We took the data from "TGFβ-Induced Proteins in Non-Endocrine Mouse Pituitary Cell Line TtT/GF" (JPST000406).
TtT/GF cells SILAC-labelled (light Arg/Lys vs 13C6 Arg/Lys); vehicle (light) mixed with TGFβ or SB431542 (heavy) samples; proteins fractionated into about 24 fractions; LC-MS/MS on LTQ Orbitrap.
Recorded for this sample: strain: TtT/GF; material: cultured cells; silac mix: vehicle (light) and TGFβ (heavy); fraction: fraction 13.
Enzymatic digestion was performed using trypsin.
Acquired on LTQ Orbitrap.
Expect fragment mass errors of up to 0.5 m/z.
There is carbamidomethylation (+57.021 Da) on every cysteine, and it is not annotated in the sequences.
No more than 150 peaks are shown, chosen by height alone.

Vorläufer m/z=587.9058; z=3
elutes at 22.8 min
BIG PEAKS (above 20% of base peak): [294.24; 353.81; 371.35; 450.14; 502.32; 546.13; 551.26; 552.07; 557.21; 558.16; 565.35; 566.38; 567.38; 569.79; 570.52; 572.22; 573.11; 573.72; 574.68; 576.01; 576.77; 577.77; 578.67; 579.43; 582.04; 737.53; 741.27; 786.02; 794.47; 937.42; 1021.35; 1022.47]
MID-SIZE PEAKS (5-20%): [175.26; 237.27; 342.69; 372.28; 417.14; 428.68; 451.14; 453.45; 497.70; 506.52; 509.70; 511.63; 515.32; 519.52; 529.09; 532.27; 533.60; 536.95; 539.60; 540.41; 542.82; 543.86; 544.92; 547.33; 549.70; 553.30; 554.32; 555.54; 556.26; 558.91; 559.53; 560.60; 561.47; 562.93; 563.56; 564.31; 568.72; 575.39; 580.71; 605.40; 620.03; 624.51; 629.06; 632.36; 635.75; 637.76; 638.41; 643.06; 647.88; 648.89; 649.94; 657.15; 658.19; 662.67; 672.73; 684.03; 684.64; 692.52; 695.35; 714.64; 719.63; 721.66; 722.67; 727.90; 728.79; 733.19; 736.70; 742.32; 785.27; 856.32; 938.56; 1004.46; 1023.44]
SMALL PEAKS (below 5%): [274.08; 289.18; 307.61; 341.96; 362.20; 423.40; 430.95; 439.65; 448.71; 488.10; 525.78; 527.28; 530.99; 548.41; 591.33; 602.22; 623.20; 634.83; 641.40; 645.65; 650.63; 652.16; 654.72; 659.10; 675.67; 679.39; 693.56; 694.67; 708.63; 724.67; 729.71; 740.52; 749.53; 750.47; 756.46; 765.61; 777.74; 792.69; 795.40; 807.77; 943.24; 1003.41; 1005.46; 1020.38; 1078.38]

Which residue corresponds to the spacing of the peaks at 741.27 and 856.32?
The residue mass of aspartate (D) is 115.03, which matches the gap of 115.05.

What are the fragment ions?
mz,ion
175.26,y1
450.14,y3
741.27,y6
856.32,y7
737.53,y12^2
289.18,b2
605.40,b4
1021.35,b8
1078.38,b9
539.60,b9^2
736.70,b12^2
794.47,b13^2
502.32,y8^2 or b8-H2O^2
657.15,b11^2 or y11^2
582.04,p-H2O^3
451.14,y3 13C
742.32,y6 13C
1022.47,b8 13C

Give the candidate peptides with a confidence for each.
CQCRPGFDGPHCDR, high, 99%

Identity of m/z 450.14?
m/z 450.14 is labelled y3, which refers to the last 3 residues (CDR), charge 1+.